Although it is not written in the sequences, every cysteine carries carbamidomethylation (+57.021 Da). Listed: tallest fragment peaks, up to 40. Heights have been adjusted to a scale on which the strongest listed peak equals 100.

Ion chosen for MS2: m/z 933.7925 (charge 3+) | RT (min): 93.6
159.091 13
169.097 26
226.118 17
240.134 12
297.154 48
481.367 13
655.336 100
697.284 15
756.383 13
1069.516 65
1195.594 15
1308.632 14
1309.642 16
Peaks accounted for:
- 655.34: y7
- 756.38: y8 +T
- 1069.52: y11 +PSE
- 1308.63: y14 +PAA
- 697.28: b6-NH3
- 169.10: PA internal
- 226.12: QP internal
- 240.13: APA internal
- 297.15: PAQ internal
- 159.09: immonium W
- 1309.64: y14 13C
Call: GNWENIGKPAQPQAPAAPSETPPAADGK (low)
Precursor neutral mass: 2798.356 Da

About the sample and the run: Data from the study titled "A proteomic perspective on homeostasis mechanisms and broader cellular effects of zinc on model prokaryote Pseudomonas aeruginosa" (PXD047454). Species of origin: Pseudomonas aeruginosa PAO1. Conditions of this sample: material: cells; medium: M9 minimal medium; time: 16 h (mid-log phase). Enzymatic digestion was performed using trypsin. The mass spectrometer used for acquisition was Q Exactive.